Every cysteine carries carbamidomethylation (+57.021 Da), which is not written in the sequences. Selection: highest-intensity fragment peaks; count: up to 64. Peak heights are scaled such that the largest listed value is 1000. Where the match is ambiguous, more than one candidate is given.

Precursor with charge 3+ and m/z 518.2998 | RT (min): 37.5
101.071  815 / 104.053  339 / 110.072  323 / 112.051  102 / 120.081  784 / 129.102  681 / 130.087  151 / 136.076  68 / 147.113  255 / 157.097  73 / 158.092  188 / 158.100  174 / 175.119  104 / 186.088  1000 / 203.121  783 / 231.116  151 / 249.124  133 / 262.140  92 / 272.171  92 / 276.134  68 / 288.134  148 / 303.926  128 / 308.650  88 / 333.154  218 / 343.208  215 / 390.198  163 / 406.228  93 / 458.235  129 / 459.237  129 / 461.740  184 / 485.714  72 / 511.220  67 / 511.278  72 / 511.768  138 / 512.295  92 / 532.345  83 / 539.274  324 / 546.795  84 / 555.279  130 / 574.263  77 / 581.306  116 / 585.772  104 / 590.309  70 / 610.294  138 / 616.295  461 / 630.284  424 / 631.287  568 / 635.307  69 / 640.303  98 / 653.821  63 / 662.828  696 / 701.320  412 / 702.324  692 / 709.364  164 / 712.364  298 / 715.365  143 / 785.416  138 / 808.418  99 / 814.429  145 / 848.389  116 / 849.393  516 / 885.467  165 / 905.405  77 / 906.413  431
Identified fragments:
mz,ion
147.113,y1+ +K
532.345,y5+
785.416,b7+
461.740,b8++ +H
511.278,b9++ +V
546.795,b10++ +A
590.309,b11++ +S
129.102,y1-H2O+
130.087,y1-NH3+
581.306,b11-H2O++
512.295,p-H2O+++
110.072,immonium H
Proposed peptide: RLAISEDHVASVKK (probable, 90%)
Precursor error: +2.8 ppm
Matched intensity: 15%
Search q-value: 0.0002
Protein: Echinoderm microtubule-associated protein-like 4 (Eml4, Q3UMY5)
Position in protein: 51-64
Species: Mus musculus
Stretches of unproven order: R1-D7, V12-K13
Further peaks fit a co-eluting peptide: MVSQSHAVVPEGADK (3+), giving b2+ 231.116, y2+ 262.140, y4+ 390.198, y6+ 616.295, y7+ 715.365, y8+ 814.429, y9+ 885.467

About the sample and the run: Sample organism: Mus musculus. Experimental condition: genotype: wild type; health: healthy. Enzyme: trypsin. Fragmentation: HCD; instrument: Q Exactive HF-X.